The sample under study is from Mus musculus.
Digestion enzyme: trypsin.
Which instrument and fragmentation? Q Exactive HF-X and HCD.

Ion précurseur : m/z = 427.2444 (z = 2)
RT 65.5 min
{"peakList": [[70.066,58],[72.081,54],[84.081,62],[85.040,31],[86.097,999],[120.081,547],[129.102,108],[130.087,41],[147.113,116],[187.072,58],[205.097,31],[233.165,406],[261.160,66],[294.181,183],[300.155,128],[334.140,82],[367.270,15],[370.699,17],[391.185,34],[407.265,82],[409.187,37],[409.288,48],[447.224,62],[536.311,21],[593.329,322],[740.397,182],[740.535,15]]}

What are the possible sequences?
LFGELFK
Confidence: 0.98

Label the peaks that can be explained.
y1 at 147.113, y2 at 294.181, y3 at 407.265, y4 at 536.311, y5 at 593.329, y6 at 740.397, y6 2+ at 370.699, b2 at 261.160, b4 at 447.224, y1-H2O at 129.102, y1-NH3 at 130.087, a2 at 233.165, internal-GE at 187.072, internal-FG at 205.097, internal-GEL at 300.155, internal-FGE at 334.140, Imm-K-NH3 at 84.081, Imm-L/I at 86.097, Imm-F at 120.081